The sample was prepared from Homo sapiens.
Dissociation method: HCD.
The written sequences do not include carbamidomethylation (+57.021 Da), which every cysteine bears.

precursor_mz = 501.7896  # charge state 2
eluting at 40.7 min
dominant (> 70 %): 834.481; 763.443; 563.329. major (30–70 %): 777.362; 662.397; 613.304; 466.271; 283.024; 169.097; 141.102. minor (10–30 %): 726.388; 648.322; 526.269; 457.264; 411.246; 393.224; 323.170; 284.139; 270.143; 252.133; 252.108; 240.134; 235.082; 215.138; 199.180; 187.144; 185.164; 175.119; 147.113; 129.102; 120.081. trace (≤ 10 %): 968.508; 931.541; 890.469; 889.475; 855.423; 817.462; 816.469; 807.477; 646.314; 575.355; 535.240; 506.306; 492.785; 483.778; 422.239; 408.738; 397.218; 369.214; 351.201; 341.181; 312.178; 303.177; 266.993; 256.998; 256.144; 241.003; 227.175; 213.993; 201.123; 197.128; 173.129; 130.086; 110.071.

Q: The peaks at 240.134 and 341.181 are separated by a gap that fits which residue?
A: Subtraction gives 101.047, which matches the residue mass of threonine (T) (101.048).

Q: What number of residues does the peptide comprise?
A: Its length is 10 residues.

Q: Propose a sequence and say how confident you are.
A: APATVGLAFR (confident)

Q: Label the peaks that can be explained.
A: 175.12 [y1] | 393.22 [y3] | 506.31 [y4] | 563.33 [y5] | 662.40 [y6] | 763.44 [y7] | 834.48 [y8] | 931.54 [y9] | 466.27 [y9^2] | 169.10 [b2] | 240.13 [b3] | 341.18 [b4] | 816.47 [y8-18] | 817.46 [y8-17] | 408.74 [y8-18^2] | 457.26 [y9-18^2] | 323.17 [b4-18] | 422.24 [b5-18] | 141.10 [a2] | 492.79 [precursor-18^2] | 173.13 [internal TV-28] | 201.12 [internal TV] | 252.13 [internal PAT-18] | 270.14 [internal PAT] | 369.21 [internal PATV] | 120.08 [imm. F]

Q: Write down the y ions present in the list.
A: y1, y3, y4, y5, y6, y7, y8 and y9.

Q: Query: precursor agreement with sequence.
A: m/z (calc) = 501.7902; error = -1.2 ppm.

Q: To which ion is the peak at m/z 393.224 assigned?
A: The ion at m/z 393.224 is y3, corresponding to the last 3 residues (AFR), charge 1+.

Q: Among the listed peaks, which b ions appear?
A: b2, b3 and b4.